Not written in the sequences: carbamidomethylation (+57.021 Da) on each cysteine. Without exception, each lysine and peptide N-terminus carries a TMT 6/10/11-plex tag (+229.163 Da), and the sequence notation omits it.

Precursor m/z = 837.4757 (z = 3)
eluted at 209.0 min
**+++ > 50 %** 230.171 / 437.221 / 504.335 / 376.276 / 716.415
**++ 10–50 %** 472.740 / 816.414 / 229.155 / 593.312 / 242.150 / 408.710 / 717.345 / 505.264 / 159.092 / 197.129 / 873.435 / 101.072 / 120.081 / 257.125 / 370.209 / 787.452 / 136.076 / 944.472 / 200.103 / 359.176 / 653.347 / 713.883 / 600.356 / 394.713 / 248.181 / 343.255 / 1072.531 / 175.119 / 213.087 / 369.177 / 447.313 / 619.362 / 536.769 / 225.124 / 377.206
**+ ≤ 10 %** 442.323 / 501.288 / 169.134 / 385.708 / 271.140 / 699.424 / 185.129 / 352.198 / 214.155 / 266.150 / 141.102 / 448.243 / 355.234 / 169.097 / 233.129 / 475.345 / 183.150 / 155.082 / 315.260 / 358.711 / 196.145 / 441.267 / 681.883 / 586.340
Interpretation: M(+15.99)AGPDVGAQLQLLALAPDGAK
Reliability: very strong, 99%
Modified residues: oxidation on M1
Elemental formula: C105[13C]8H190N26[15N]2O33S
Error: +2.9 ppm
Share of listed intensity explained: 49%
Measured neutral mass: 2509.405 Da
Marked peaks: intact tag = 230.171 | y3 = 504.335 | y1 = 376.276 | y5 = 716.415 | b6 = 816.414 | b5 = 717.345 | b3 = 505.264 | b7 = 873.435 | immonium Q = 101.072 | int. GAQ = 257.125 | int. QLQ = 370.209 | y6 = 787.452 | b8 = 944.472 | b5-CH4SO = 653.347 | b9 = 1072.531 | int. GPDV = 369.177 | y2 = 447.313 | y4 = 619.362 | b1 = 377.206 | b2 = 448.243 | int. LQL = 355.234 | y5 2+ = 358.711 | b3-CH4SO = 441.267

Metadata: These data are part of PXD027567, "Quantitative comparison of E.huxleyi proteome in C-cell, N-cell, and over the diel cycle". Origin (species): Emiliania huxleyi. Proteins were proteolysed with trypsin. Instrument used: Q Exactive HF. Fragmentation used: HCD.